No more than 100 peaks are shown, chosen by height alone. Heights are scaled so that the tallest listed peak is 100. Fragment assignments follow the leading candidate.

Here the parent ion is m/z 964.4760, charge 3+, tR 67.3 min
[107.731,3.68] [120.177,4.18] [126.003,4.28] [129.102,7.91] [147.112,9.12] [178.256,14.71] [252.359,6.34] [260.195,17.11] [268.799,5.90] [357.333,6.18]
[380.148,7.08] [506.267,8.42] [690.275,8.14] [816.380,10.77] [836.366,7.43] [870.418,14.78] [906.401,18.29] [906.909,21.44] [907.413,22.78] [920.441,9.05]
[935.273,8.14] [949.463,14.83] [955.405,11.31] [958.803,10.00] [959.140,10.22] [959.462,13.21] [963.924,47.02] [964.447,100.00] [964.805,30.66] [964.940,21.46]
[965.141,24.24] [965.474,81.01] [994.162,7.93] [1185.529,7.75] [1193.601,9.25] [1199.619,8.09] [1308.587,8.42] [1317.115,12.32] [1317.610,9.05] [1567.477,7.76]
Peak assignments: y1 at 147.112 | y2 at 260.195 | y4 at 506.267 | y7 at 836.366 | y8 at 949.463 | y10 at 1199.619 | b21++ at 1193.601 | y1-H2O at 129.102 | parent-NH3+++ at 958.803 | parent-NH3+++ isotope at 959.140
Peptide candidates:
1. KPTNTLQGTNHAYHEHILNTDMDLK (prob. 0.90)
Mods: none
Chemical formula: C124H195N37O41S
Error: +1.0 ppm
Backbone bonds with an ion: 6 of 24
Observed mass: 2890.406 Da
Order not fixed by the main ion series: K1-E15, H16-I17, N19-D21, M22-D23

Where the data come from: Experimental condition: organism: Saccharomyces cerevisiae. Protease for the digest: trypsin. Method used for fragmentation: HCD.